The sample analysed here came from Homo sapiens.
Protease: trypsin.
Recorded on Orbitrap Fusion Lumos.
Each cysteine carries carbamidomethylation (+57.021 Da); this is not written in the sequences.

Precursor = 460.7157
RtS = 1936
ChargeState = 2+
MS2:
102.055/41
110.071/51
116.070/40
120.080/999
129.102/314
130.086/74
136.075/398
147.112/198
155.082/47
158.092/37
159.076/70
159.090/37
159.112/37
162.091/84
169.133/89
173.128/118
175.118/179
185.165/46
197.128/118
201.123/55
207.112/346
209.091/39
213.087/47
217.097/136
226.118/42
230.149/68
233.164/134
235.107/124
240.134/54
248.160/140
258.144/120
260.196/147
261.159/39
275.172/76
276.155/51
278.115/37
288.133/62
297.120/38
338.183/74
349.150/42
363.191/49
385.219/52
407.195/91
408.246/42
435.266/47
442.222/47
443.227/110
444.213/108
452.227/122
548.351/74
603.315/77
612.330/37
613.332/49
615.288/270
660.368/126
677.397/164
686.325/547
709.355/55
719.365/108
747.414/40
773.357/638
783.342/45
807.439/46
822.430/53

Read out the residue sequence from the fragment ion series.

Precursor neutral mass is 919.417 Da (m/z 460.7157, charge state 2+).

From the C-terminus, the y series, with water plus one proton (19.018) as its origin:
y1 175.118: +156.100 = R
y2 338.183: +163.065 = Y
y3 452.227: +114.044 = N
y4 615.288: +163.061 = Y
y5 686.325: +71.037 = A
y6 773.357: +87.032 = S
Between the last y ion and the whole peptide (MH+): 147.07 = F

The spectrum matches FSAYNYR, whose calculated mass is 919.419 Da.

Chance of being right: 0.99
Peak assignments: imm(F) (120.080) | y6 (773.357) | y5 (686.325) | imm(Y) (136.075) | a2 (207.112) | y4 (615.288) | y1 (175.118) | b2-18 (217.097) | b2 (235.107) | y3 (452.227) | y2 (338.183) | int. SA (159.076) | b3-18 (288.133) | int. AYN (349.150) | y1-17 (158.092) | int. YN (278.115)